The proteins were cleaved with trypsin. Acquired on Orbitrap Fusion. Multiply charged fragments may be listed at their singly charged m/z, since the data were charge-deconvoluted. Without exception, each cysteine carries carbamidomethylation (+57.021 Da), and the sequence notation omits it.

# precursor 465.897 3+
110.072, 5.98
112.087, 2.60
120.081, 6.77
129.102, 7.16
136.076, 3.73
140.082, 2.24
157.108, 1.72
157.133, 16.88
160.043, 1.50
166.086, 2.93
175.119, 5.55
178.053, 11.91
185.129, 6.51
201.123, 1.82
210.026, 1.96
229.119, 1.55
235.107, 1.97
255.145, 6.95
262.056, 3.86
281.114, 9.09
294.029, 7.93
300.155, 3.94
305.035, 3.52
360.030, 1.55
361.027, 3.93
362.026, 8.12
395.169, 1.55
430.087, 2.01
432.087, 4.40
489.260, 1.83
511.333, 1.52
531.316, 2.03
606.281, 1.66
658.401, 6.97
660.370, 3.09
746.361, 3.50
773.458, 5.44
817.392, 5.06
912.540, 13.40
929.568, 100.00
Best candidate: ALDAAHAAADAWGR
Match confidence: fairly high
Modifications: none
Molecular formula: C60H90N20O19
Matched intensity: 19%
Cleavages seen: 6 of 13
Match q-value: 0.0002
Order not fixed by the main ion series: A1-L2, A4-H6, A8-D10, A11-G13
Assigned peaks:
ion	m/z
a2	157.133
b2	185.129
Imm-H	110.072
y1	175.119
y8	817.392
b3	300.155
y7	746.361
Imm-R-NH3	112.087
y4	489.260
y1-H2O	157.108
y12²⁺	606.281